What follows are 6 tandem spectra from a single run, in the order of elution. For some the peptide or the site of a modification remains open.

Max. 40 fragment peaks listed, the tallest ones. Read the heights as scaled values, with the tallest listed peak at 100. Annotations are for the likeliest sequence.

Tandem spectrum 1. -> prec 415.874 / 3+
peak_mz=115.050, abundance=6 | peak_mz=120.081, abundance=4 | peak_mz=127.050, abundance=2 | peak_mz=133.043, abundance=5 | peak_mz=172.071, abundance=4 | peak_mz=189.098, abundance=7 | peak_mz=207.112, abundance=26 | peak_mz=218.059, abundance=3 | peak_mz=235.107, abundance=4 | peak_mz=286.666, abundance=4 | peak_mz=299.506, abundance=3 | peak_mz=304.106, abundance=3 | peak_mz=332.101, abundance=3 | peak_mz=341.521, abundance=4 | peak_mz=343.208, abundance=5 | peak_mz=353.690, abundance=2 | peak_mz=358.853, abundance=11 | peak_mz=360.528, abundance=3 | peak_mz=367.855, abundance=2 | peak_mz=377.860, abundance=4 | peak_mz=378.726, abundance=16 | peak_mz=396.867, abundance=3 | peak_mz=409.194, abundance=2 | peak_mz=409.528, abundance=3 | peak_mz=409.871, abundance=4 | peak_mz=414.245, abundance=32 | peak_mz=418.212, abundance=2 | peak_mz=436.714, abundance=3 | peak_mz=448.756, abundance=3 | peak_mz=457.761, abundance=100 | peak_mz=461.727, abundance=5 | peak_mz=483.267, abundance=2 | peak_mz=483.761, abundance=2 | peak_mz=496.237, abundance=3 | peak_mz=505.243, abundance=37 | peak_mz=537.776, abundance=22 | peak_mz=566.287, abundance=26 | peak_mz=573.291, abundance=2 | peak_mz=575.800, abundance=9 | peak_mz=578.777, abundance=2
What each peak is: 115.050 is b2, 133.043 is C(cam) immonium, 172.071 is b3, 218.059 is int GC[+57.0215], 286.666 is y5++, 304.106 is a4, 332.101 is b4, 343.208 is y6++, 358.853 is y10+++, 377.860 is y11+++, 378.726 is y7++, 396.867 is y12+++, 409.871 is prec-H2O+++, 414.245 is y8++, 448.756 is y9-H2O++, 457.761 is y9++, 537.776 is y10++, 566.287 is y11++
Assignment: GGGC[+57.0215]SAALSPRGR [firm, 99%]
PTMs: carbamidomethylation on C4
Molecular formula: C48H84N20O17S
Monoisotopic mass: 1244.6044 Da
Explained intensity: 66%

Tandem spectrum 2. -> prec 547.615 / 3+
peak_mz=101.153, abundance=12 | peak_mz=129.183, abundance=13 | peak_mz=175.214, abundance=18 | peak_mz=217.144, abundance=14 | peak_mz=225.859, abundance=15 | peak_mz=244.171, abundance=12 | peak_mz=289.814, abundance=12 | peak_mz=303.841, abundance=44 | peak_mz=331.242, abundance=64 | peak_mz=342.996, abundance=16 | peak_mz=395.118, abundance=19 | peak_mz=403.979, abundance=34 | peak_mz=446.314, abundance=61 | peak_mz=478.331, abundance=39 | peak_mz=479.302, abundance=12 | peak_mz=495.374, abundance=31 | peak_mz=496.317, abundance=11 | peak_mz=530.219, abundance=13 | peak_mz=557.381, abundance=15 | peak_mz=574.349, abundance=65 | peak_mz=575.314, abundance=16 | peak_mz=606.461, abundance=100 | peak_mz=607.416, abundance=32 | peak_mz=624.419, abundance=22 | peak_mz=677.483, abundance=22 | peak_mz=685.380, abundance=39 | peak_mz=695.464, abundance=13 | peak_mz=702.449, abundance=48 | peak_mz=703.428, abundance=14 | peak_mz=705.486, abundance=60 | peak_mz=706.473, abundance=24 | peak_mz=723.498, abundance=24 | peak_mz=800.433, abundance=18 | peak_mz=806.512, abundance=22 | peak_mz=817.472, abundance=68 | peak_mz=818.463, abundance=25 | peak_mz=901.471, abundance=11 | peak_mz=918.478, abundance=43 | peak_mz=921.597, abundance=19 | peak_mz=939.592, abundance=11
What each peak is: none
Assignment: EPRIQVTDQQDGVR [tentative, 60%]

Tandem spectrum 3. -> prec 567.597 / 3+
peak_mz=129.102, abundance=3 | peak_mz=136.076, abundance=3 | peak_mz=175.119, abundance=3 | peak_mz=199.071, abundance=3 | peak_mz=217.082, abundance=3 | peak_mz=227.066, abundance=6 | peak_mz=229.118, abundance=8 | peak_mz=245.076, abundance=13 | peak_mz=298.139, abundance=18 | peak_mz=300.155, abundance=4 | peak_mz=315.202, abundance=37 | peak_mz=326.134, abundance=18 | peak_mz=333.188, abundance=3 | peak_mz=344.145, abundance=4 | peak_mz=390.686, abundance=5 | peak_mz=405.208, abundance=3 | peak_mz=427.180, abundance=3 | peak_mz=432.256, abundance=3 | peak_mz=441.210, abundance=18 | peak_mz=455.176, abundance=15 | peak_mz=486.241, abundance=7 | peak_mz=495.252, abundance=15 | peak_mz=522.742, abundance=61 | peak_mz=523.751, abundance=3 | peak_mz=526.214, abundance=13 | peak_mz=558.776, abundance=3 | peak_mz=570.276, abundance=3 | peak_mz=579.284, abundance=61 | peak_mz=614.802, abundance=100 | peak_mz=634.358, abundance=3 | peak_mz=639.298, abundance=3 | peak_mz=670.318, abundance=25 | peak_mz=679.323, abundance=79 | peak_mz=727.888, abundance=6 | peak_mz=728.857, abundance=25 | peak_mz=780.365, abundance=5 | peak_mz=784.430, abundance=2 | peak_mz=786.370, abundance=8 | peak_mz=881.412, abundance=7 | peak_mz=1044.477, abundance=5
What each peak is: 136.076 is Y immonium, 175.119 is y1, 217.082 is a2, 227.066 is b2-H2O, 229.118 is int VE, 245.076 is b2, 300.155 is int VEA, 326.134 is b3-H2O, 344.145 is b3, 390.686 is y6++, 405.208 is y3, 441.210 is y7++, 455.176 is b4-H2O, 486.241 is y12+++, 522.742 is y8++, 526.214 is b5-H2O, 570.276 is y9-H2O++, 579.284 is y9++, 614.802 is y10++, 639.298 is b6-H2O, 670.318 is y11-H2O++, 679.323 is y11++, 728.857 is y12++, 780.365 is y6, 786.370 is y13++, 881.412 is y7, 1044.477 is y8
Assignment: EDVEALYTSC[+57.0215]KTER [firm, 99%]
PTMs: carbamidomethylation on C10
Molecular formula: C70H113N19O28S
Monoisotopic mass: 1699.7723 Da
Explained intensity: 83%

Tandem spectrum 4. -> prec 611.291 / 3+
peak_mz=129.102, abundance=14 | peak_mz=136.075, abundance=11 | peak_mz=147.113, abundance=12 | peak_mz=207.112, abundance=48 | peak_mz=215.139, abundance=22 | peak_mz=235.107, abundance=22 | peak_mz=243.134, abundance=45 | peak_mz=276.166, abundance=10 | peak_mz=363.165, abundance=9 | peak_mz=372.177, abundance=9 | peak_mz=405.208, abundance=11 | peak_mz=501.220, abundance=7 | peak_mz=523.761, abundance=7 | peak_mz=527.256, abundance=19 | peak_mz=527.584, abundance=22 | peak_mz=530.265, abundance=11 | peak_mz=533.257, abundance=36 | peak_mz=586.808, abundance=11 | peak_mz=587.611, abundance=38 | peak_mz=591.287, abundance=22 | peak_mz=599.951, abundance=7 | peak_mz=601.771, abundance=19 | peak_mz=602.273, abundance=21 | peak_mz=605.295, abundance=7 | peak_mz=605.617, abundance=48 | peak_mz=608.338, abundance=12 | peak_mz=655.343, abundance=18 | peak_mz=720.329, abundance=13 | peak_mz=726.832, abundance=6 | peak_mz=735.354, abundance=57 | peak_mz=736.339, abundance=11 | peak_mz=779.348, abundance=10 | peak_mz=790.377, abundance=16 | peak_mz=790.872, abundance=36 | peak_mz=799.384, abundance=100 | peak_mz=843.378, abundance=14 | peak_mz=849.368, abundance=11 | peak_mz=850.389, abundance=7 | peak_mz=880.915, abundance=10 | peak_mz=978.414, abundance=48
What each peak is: 129.102 is y1-H2O, 136.075 is Y immonium, 147.113 is y1, 207.112 is a2, 235.107 is b2, 363.165 is b3, 530.265 is y8++, 533.257 is y12+++, 586.808 is y9++, 587.611 is y13+++, 605.617 is prec-NH3+++, 608.338 is y5, 655.343 is y10++, 735.354 is y11++, 779.348 is b12++, 790.377 is y12-H2O++, 790.872 is y12-NH3++, 799.384 is y12++, 843.378 is b13++, 880.915 is y13++
Assignment: AYQC[+57.0215]HLC[+57.0215]YKSFVQK [firm, 99%]
PTMs: carbamidomethylation on C4 and carbamidomethylation on C7
Molecular formula: C82H122N22O22S2
Monoisotopic mass: 1830.8545 Da
Explained intensity: 62%

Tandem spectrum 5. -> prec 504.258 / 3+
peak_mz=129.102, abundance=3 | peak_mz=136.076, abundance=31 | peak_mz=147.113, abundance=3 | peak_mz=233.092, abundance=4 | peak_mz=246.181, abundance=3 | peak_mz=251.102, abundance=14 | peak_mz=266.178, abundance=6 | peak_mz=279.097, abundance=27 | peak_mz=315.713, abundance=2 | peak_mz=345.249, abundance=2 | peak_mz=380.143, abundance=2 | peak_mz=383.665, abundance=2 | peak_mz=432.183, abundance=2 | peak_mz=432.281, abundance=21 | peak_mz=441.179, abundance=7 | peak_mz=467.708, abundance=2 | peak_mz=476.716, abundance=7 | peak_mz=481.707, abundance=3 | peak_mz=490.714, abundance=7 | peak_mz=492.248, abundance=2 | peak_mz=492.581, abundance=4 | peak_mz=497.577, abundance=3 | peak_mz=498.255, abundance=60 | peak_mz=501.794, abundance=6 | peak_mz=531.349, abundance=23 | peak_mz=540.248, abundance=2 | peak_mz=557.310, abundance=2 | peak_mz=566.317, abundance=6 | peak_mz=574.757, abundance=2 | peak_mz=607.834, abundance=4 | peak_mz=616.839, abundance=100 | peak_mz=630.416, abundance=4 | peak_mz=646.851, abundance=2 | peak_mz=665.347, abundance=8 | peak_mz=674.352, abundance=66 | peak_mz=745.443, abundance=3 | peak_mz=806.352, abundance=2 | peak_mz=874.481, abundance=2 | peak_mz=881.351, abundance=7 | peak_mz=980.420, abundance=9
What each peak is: 129.102 is y1-H2O, 136.076 is Y immonium, 147.113 is y1, 246.181 is y2, 251.102 is a2, 266.178 is y5++, 279.097 is b2, 315.713 is y6++, 345.249 is y3, 380.143 is b3, 383.665 is b6++, 432.281 is y4, 441.179 is b7++, 481.707 is b8-H2O++, 490.714 is b8++, 498.255 is prec-H2O+++, 501.794 is y9++, 531.349 is y5, 540.248 is b9++, 557.310 is y10-H2O++, 566.317 is y10++, 574.757 is b10-H2O++, 607.834 is y11-H2O++, 616.839 is y11++, 630.416 is y6, 665.347 is y12-H2O++, 674.352 is y12++, 745.443 is y7, 874.481 is y8, 881.351 is b7, 980.420 is b8
Assignment: YDTEKEDVVSVVK [firm, 99%]
PTMs: none
Molecular formula: C66H107N15O25
Monoisotopic mass: 1509.7563 Da
Explained intensity: 94%

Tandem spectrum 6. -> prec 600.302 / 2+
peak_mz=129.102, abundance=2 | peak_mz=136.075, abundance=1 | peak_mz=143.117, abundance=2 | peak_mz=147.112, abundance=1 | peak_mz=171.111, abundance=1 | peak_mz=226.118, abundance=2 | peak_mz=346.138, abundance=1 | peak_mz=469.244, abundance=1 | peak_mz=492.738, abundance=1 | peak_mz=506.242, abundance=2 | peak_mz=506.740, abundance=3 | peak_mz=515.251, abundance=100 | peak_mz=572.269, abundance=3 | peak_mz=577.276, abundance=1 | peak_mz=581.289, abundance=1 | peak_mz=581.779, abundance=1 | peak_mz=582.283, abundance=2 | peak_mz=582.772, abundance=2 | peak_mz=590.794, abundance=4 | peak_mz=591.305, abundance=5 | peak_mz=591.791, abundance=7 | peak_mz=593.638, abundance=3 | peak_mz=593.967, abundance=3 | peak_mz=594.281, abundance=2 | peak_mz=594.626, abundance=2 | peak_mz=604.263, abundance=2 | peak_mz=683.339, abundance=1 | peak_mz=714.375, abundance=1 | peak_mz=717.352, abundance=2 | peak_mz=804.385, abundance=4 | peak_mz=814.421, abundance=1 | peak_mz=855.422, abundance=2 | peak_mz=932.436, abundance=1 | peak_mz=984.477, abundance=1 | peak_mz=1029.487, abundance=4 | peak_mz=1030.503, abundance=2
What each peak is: 143.117 is a2, 171.111 is b2, 226.118 is int PQ, 506.242 is y9-H2O++, 506.740 is y9-NH3++, 515.251 is y9++, 591.791 is prec-NH3++, 604.263 is y5, 717.352 is y6, 804.385 is y7, 932.436 is y8, 1029.487 is y9
Assignment: GLPQSLQDADR [firm, 99%]
PTMs: none
Molecular formula: C49H82N16O19
Monoisotopic mass: 1198.5942 Da
Explained intensity: 74%

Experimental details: Sample details: run type: standard. Fragmentation by HCD. Sample: chemically synthesised peptides.